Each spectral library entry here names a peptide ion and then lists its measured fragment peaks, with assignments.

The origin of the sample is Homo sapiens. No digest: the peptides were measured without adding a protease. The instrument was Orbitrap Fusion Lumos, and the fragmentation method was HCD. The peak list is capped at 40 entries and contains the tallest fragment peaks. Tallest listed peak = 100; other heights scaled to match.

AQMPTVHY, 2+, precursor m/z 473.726
200.103 100 = b2
616.309 67 = y5
319.140 65 = y2
183.076 45 = b2-NH3
747.349 45 = y6
136.076 39 = imm Y
129.102 36
120.081 22
110.071 20 = imm H
435.235 20 = internal PTVH
173.128 15 = internal TV-CO
308.658 14 = y5^2+
307.163 12
182.081 12 = y1
566.275 12
202.108 11
230.113 11
418.209 10 = y3
858.383 10 = y7-NH3
631.377 10
166.050 10
519.256 9 = y4
407.241 9
133.086 9
132.102 9
301.129 9 = y2-H2O
598.298 9 = y5-H2O
243.134 9
317.880 8
201.123 8 = internal TV
275.173 8
166.086 8
613.320 8
215.139 7
729.342 7 = y6-H2O
327.202 7
187.108 7
237.134 7 = internal VH
155.081 7
274.673 7
Match confidence: very high

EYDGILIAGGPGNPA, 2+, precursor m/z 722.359
187.108 100 = y2
437.177 45
454.204 23
394.171 22
269.125 19 = internal PGN
265.118 18 = a2
691.330 17 = b6
366.141 17
640.306 17 = y8
550.254 17 = a5
136.076 16 = imm Y
447.151 16 = b4-H2O
231.097 15
323.135 15
532.239 15
578.246 14 = b5
455.228 14 = y5
560.234 13 = b5-H2O
513.245 13
663.341 13 = a6
120.081 12
129.102 12
512.248 11 = y6
326.146 11 = internal GPGN
804.412 10 = b7
383.167 10
390.129 10 = b3-H2O
541.241 10
295.139 10
673.319 9 = b6-H2O
275.103 9 = b2-H2O
286.140 9 = internal DGI
569.269 8 = y7
442.209 8
522.269 8
409.183 8
528.267 7
635.353 7
284.197 7 = internal GIL
567.290 7
Match confidence: very high